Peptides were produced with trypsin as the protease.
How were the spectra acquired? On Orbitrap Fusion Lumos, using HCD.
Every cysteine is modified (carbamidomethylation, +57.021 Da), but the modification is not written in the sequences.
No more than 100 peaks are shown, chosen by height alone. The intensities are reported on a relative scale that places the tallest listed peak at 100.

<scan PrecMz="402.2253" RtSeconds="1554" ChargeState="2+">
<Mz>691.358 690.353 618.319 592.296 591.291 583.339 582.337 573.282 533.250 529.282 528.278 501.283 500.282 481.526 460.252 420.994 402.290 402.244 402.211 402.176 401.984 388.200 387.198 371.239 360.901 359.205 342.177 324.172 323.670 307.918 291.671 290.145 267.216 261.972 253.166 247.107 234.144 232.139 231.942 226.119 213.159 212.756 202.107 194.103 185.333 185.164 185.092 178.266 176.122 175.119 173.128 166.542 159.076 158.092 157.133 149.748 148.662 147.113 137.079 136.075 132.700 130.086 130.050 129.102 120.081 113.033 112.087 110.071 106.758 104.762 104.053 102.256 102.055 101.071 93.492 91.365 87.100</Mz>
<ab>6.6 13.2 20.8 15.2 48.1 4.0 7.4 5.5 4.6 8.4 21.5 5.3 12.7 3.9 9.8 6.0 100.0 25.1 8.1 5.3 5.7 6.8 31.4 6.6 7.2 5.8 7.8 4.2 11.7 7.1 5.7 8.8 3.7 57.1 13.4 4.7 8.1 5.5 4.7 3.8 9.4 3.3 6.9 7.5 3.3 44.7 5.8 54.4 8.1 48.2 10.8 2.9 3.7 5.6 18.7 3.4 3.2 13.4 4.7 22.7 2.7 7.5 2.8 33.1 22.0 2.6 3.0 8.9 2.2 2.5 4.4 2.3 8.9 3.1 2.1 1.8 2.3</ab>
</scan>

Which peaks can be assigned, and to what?
175.12 y1 +R; 359.21 y3 +PS; 460.25 y4 +T; 591.29 y5 +M; 690.35 y6 +V; 213.16 b2 +IV; 158.09 y1-NH3; 342.18 y3-NH3; 573.28 y5-H2O; 185.16 a2; 104.05 imm. M; 112.09 imm. R-NH3; 176.12 y1 M+1; 592.30 y5 M+1; 691.36 y6 M+1

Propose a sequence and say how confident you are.
#1 IVMTPSR, probability 98%